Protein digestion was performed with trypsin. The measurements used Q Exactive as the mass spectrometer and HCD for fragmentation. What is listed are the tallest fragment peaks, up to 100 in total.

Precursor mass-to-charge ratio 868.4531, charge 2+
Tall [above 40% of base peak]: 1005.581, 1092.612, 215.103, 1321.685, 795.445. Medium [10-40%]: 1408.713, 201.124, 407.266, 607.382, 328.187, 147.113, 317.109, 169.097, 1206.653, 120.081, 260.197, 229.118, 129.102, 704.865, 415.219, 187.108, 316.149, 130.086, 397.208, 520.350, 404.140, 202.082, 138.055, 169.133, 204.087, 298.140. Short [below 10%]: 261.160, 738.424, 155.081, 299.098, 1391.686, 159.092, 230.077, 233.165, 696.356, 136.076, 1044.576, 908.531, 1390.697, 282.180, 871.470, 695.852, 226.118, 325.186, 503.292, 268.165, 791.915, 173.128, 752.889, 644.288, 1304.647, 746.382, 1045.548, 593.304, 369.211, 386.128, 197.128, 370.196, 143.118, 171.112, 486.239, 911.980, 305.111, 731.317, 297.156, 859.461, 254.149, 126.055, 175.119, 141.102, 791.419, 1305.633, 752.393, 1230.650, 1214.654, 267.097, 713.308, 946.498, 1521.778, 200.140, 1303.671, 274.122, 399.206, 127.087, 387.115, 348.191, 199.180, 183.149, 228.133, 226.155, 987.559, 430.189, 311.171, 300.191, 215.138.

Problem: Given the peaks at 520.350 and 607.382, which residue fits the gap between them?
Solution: The step is 87.032; serine (S) has residue mass 87.032 and matches it.

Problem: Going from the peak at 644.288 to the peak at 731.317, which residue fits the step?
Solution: A difference of 87.029 is observed; it matches serine (S), residue mass 87.032.

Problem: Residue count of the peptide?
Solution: 16 residues in total.

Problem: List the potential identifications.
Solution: VDLSN[Deamidated]NSPLGMSIFLK
Certainty: 0.95

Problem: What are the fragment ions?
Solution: y9 = 1005.581, y10 = 1092.612, b2 = 215.103, y12 = 1321.685, y7 = 795.445, y13 = 1408.713, int(LS) = 201.124, y3 = 407.266, y5 = 607.382, b3 = 328.187, y1 = 147.113, int(SN[Deamidated]N) = 317.109, y11 = 1206.653, imm(F) = 120.081, y2 = 260.197, int(DL) = 229.118, y1-H2O = 129.102, y13(2+) = 704.865, b4 = 415.219, a2 = 187.108, int(DLS) = 316.149, y1-NH3 = 130.086, b4-H2O = 397.208, y4 = 520.350, int(SN[Deamidated]NS) = 404.140, int(NS) = 202.082, int(DLS-H2O) = 298.140, int(IF) = 261.160, y6 = 738.424, int(SN[Deamidated]N-H2O) = 299.098, y13-NH3 = 1391.686, int(N[Deamidated]N) = 230.077, int(IF-CO) = 233.165, y13-H2O(2+) 13C = 696.356, y8 = 908.531, y13-H2O = 1390.697, y13-H2O(2+) = 695.852, y9(2+) = 503.292, int(PLG) = 268.165, int(LS-CO) = 173.128, y14-NH3(2+) = 752.889, b6 = 644.288, y12-NH3 = 1304.647, int(LG-CO) = 143.118, int(LG) = 171.112, int(PLGMS) = 486.239, b7 = 731.317, y14-H2O(2+) = 752.393, b7-H2O = 713.308, y12-H2O = 1303.671, int(PLGM) = 399.206, int(SIF) = 348.191, a3 = 300.191

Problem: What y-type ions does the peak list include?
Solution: y1, y2, y3, y4, y5, y6, y7, y8, y9, y10, y11, y12 and y13.

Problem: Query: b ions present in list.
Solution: b2, b3, b4, b6 and b7.

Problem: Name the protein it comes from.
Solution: Fatty acid synthase (PSYICH_LOCUS15116, A0A9P0DBQ1), residues 1663 to 1678.